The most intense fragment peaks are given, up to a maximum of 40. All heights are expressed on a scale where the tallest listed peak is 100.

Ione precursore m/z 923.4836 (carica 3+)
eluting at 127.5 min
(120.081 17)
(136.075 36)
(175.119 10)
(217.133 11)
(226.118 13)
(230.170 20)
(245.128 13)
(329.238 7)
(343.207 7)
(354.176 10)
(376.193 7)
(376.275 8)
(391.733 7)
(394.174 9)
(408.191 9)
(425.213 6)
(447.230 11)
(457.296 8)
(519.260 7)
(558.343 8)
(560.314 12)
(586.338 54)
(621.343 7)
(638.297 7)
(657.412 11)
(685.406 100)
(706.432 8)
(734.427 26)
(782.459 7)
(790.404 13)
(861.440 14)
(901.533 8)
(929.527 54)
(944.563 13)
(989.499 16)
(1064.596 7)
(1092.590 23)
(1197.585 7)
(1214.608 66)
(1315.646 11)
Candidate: (+229.16)-VQEVPFYFTLTPQQATEIASNR, 0.99
Molecular formula: C123[13C]4H195N30[15N]O38; Matched intensity: 86%
Peak annotations: 175.12 y1+ | 376.19 y3+ | 447.23 y4+ | 560.31 y5+ | 790.40 y7+ | 861.44 y8+ | 989.50 y9+ | 1214.61 y11+ | 1315.65 y12+ | 329.24 b1+ | 457.30 b2+ | 586.34 b3+ | 685.41 b4+ | 782.46 b5+ | 929.53 b6+ | 1092.59 b7+ | 1197.59 y11-NH3+ | 558.34 a3+ | 657.41 a4+ | 901.53 a6+ | 1064.60 a7+ | 217.13 internal-PF-CO | 226.12 internal-PQ | 245.13 internal-PF | 354.18 internal-PQQ | 408.19 internal-PFY | 425.21 internal-PQQA | 120.08 immonium F | 136.08 immonium Y | 230.17 tag ion

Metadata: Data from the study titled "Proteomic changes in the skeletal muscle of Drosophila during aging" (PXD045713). Sample from Drosophila melanogaster. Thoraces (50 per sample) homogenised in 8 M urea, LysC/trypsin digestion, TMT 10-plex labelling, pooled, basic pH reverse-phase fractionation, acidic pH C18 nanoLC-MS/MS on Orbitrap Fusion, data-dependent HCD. Experimental condition: run type: fraction series; strain: w1118; material: thorax (skeletal muscle), male; mixed conditions: age 1 week and 8 weeks; fraction: 2. Proteolysis was carried out with trypsin. Acquisition: HCD on Orbitrap Fusion.